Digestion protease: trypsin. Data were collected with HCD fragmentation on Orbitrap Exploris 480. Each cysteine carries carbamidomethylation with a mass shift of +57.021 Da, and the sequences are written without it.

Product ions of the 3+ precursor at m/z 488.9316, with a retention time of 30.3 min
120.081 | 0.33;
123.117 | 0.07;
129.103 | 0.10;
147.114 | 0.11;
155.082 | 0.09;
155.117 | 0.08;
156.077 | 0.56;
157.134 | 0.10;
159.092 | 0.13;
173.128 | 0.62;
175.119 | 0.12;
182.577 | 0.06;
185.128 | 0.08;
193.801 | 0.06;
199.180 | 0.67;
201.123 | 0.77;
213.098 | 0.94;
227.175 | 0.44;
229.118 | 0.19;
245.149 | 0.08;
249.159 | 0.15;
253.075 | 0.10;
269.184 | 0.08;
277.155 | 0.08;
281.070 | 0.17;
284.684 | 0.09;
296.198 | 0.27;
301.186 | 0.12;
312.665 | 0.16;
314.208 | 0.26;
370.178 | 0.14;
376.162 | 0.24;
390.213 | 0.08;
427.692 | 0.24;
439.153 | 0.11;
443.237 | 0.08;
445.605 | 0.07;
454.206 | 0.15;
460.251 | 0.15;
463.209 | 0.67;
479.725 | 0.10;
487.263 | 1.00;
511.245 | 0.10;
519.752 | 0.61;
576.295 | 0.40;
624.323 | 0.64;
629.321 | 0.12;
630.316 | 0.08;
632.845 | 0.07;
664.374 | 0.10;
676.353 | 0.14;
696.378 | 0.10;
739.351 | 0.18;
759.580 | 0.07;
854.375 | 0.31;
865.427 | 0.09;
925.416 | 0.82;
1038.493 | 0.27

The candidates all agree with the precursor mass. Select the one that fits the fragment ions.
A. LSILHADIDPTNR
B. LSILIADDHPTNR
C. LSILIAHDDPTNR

Chosen: B (LSILIADDHPTNR). The b and y ions that match come to 10 for A, 18 for B and 14 for C.

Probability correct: 99%
Peak labels: 157.134 = int. IA-CO; 173.128 = a2+; 175.119 = y1+; 185.128 = int. IA; 199.180 = int. IL-CO; 201.123 = b2+; 227.175 = int. IL; 296.198 = b3-H2O+; 312.665 = y5++; 314.208 = b3+; 370.178 = y6++; 390.213 = y3+; 427.692 = y7++; 454.206 = y8-H2O++; 463.209 = y8++; 487.263 = y4+; 511.245 = y9-NH3++; 519.752 = y9++; 576.295 = y10++; 624.323 = y5+; 632.845 = y11++; 676.353 = y12++; 739.351 = y6+; 854.375 = y7+; 925.416 = y8+; 1038.493 = y9+